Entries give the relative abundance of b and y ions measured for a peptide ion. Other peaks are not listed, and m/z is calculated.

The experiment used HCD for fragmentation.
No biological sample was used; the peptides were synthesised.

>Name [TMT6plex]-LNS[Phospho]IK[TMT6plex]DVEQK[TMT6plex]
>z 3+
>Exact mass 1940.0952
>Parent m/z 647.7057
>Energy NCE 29
(659.411 100) "y7²⁺"
(605.336 73) "b6²⁺"
(732.445 59) "y4"
(376.276 43) "y1"
(602.869 42) "y6²⁺"
(633.377 33) "y3"
(343.254 32) "b1"
(504.334 26) "y2"
(547.822 25) "b5²⁺"
(847.472 19) "y5"
(654.870 15) "b7²⁺"
(719.391 15) "b8²⁺"
(457.297 14) "b2"
(783.421 5) "b9²⁺"

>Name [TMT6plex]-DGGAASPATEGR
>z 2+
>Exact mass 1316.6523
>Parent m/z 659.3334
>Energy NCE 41
(973.470 100) "y11"
(232.140 64) "y2"
(688.346 63) "b6"
(345.197 61) "b1"
(175.119 54) "y1"
(601.314 46) "b5"
(530.277 21) "b4"
(630.321 17) "y6"
(856.436 13) "b8"
(459.240 8) "b3"
(717.353 6) "y7"
(788.390 6) "y8"
(957.484 6) "b9"
(361.183 5) "y3"
(402.219 4) "b2"

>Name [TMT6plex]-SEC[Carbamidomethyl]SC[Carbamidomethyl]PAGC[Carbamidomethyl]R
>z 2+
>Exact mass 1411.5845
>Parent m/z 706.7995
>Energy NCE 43
(853.338 100) "b5"
(175.119 99) "y1"
(446.245 76) "b2"
(693.307 72) "b4"
(560.261 71) "y5"
(606.275 69) "b3"
(317.202 59) "b1"
(967.354 44) "y8"
(807.324 38) "y7"
(392.171 25) "y3"
(720.292 24) "y6"
(335.150 17) "y2"
(1096.397 17) "y9"
(1021.428 16) "b7"
(1078.449 11) "b8"
(404.165 9) "y7²⁺"
(463.208 9) "y4"

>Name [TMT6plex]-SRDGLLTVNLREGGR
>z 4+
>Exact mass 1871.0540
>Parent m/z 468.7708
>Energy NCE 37
(486.787 100) "b7²⁺"
(501.278 40) "y9²⁺"
(557.820 29) "y10²⁺"
(175.119 24) "y1"
(418.204 24) "y4"
(593.343 22) "b9²⁺"
(289.162 20) "y3"
(436.264 20) "b6²⁺"
(294.669 16) "b3²⁺"
(536.322 13) "b8²⁺"
(450.754 11) "y8²⁺"
(642.873 11) "y12²⁺"
(379.722 9) "b5²⁺"
(237.155 7) "b2²⁺"
(519.294 7) "y14³⁺"
(566.655 7) "b14³⁺"
(323.180 4) "b4²⁺"
(614.362 4) "y11²⁺"
(649.885 4) "b10²⁺"
(700.386 4) "y13²⁺"
(972.568 4) "b7"
(401.220 2) "y7²⁺"
(485.626 2) "b11³⁺"
(871.520 2) "b6"

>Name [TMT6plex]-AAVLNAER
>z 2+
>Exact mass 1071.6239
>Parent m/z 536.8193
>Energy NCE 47
(471.313 100) "b3"
(175.119 91) "y1"
(372.244 76) "b2"
(584.397 44) "b4"
(301.207 32) "b1"
(698.440 26) "b5"
(375.199 12) "y3"
(489.242 9) "y4"
(772.431 8) "y7"
(602.326 6) "y5"

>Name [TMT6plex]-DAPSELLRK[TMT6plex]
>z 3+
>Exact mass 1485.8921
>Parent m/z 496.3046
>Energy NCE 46
(416.234 100) "b2"
(345.197 94) "b1"
(729.362 78) "b5"
(376.276 66) "y1"
(600.319 40) "b4"
(571.858 23) "y8²⁺"
(842.446 16) "b6"
(379.776 13) "y4²⁺"
(513.287 13) "b3"
(536.340 12) "y7²⁺"
(955.530 8) "b7"
(487.813 4) "y6²⁺"
(556.319 3) "b8²⁺"
(1071.672 3) "y7"
(323.234 2) "y3²⁺"

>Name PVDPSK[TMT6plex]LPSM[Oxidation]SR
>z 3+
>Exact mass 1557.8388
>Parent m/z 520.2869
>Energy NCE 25
(681.866 100) "y10²⁺"
(624.353 91) "y9²⁺"
(312.155 31) "b3"
(483.795 25) "b7²⁺"
(731.400 22) "y11²⁺"
(593.271 21) "y5"
(197.128 20) "b2"
(427.253 8) "b6²⁺"
(175.119 4) "y1"
(575.837 4) "b9²⁺"
(706.355 4) "y6"
(532.321 2) "b8²⁺"
(649.355 1) "b10²⁺"

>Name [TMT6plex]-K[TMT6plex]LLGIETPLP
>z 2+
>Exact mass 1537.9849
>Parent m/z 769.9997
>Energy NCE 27
(712.468 100) "b9²⁺"
(607.400 27) "b7²⁺"
(1213.792 15) "b7"
(326.207 10) "y3"
(556.876 6) "b6²⁺"
(655.926 5) "b8²⁺"
(1112.744 4) "b6"
(116.071 3) "y1"
(427.255 3) "y4"
(492.355 2) "b5²⁺"
(587.428 2) "b1"
(983.702 2) "b5"
(700.512 1) "b2"
(813.596 1) "b3"